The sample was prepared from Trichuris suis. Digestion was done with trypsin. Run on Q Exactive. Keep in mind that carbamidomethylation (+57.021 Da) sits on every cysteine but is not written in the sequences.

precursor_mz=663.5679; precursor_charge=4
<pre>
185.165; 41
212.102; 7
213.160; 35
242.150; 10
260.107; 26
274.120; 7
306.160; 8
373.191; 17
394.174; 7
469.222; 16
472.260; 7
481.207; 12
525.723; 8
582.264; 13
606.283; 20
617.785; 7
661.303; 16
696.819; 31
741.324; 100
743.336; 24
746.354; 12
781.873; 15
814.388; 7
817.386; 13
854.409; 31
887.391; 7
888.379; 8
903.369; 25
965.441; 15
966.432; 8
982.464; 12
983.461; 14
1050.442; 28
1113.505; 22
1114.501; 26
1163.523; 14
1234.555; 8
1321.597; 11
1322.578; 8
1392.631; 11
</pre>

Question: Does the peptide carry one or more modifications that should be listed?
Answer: No, none to report.

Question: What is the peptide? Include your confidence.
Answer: LSNSETLCLAAVASALFCHHYMR - near certain

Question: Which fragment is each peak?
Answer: 306.160 = y2, 469.222 = y3, 606.283 = y4, 743.336 = y5, 903.369 = y6, 1050.442 = y7, 525.723 = y7²⁺, 1163.523 = y8, 582.264 = y8²⁺, 1234.555 = y9, 617.785 = y9²⁺, 1321.597 = y10, 661.303 = y10²⁺, 1392.631 = y11, 696.819 = y11²⁺, 746.354 = y12²⁺, 781.873 = y13²⁺, 817.386 = y14²⁺, 887.391 = b8-H2O, 888.379 = b8-NH3, 242.150 = internal AAV, 274.120 = internal LC
Likely also present: VLMQLPYSSCK [z=2] - 213.160 = b2, 394.174 = y3, 472.260 = b4, 481.207 = y4, 741.324 = y6, 854.409 = y7, 982.464 = y8, 1113.505 = y9